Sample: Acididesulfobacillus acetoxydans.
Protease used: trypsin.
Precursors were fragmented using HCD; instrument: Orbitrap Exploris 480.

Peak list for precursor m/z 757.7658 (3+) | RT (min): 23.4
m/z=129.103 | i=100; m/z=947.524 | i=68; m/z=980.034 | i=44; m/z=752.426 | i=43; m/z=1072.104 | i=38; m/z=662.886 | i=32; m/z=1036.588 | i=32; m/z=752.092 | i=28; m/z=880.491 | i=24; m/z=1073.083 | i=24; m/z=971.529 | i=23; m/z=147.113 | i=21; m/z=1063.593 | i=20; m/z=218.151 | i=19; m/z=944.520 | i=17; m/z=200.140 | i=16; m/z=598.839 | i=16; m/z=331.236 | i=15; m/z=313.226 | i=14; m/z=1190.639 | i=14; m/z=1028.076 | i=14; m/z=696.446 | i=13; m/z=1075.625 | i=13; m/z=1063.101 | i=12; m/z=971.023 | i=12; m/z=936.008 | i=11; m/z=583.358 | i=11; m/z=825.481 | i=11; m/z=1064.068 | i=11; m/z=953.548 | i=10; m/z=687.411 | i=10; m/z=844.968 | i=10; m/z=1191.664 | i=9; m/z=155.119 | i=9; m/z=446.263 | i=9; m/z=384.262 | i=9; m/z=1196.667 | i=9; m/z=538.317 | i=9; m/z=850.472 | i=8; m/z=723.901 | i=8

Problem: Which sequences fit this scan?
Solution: KAIAQAIEQKDKPYLQDLAK (very strong, 99%)

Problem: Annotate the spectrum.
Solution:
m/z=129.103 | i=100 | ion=y1-18; m/z=947.524 | i=68 | ion=y8; m/z=980.034 | i=44 | ion=y17^2+; m/z=752.426 | i=43 | ion=p-17^3+ isotope; m/z=1072.104 | i=38 | ion=y19^2+; m/z=662.886 | i=32 | ion=b12^2+; m/z=1036.588 | i=32 | ion=y18^2+; m/z=752.092 | i=28 | ion=p-17^3+; m/z=880.491 | i=24 | ion=y15^2+; m/z=1073.083 | i=24 | ion=n/a; m/z=971.529 | i=23 | ion=y17-17^2+; m/z=147.113 | i=21 | ion=y1; m/z=1063.593 | i=20 | ion=y19-17^2+; m/z=218.151 | i=19 | ion=y2; m/z=944.520 | i=17 | ion=y16^2+; m/z=200.140 | i=16 | ion=b2; m/z=598.839 | i=16 | ion=b11^2+; m/z=331.236 | i=15 | ion=y3; m/z=313.226 | i=14 | ion=b3; m/z=1190.639 | i=14 | ion=y10; m/z=1028.076 | i=14 | ion=y18-17^2+; m/z=696.446 | i=13 | ion=b7; m/z=1075.625 | i=13 | ion=y9; m/z=1063.101 | i=12 | ion=b19^2+; m/z=971.023 | i=12 | ion=b17^2+; m/z=936.008 | i=11 | ion=y16-17^2+; m/z=583.358 | i=11 | ion=b6; m/z=825.481 | i=11 | ion=b8; m/z=1064.068 | i=11 | ion=n/a; m/z=953.548 | i=10 | ion=b9; m/z=687.411 | i=10 | ion=y6; m/z=844.968 | i=10 | ion=y14^2+; m/z=1191.664 | i=9 | ion=n/a; m/z=155.119 | i=9 | ion=n/a; m/z=446.263 | i=9 | ion=y4; m/z=384.262 | i=9 | ion=b4; m/z=1196.667 | i=9 | ion=b11; m/z=538.317 | i=9 | ion=y9^2+; m/z=850.472 | i=8 | ion=y7; m/z=723.901 | i=8 | ion=y12^2+